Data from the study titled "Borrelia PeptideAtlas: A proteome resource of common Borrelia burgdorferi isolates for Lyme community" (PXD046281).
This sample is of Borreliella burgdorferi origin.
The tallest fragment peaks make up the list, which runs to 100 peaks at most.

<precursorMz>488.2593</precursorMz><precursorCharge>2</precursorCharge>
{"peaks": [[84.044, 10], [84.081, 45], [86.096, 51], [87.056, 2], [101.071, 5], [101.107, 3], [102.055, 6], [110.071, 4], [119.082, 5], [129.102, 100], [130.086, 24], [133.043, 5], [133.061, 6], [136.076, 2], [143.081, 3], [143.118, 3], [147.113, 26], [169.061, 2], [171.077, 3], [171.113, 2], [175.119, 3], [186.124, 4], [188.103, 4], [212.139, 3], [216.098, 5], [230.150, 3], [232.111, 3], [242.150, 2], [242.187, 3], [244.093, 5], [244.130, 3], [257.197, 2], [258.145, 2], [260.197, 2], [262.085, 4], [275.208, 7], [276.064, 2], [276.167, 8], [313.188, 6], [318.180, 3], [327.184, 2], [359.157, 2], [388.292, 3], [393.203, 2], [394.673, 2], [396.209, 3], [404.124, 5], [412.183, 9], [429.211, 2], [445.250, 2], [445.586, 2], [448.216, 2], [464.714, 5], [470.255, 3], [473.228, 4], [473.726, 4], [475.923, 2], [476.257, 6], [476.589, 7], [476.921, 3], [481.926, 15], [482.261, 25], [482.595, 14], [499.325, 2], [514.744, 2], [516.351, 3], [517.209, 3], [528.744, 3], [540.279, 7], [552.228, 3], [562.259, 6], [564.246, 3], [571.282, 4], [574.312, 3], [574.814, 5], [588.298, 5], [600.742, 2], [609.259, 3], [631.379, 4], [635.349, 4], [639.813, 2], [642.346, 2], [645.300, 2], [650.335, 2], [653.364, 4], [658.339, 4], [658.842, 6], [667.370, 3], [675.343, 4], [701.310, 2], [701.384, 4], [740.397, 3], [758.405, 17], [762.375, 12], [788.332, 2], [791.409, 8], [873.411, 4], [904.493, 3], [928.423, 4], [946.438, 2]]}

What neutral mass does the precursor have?
(m/z − 1.00728) × 2 = 974.504 Da.

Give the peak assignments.
y1 147.113 | y2 275.208 | y3 388.292 | y4 516.351 | y5 631.379 | b2 216.098 | b6 701.310 | y1-H2O 129.102 | y1-NH3 130.086 | y2-H2O 257.197 | y4-NH3 499.325 | a2 188.103 | immonium E-H2O 84.044 | immonium K-NH3 84.081 | immonium L/I 86.096 | immonium N 87.056 | immonium Q 101.071 | immonium K 101.107 | immonium E 102.055

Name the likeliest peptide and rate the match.
#1 TNEN[Deamidated]QIKK (highly likely)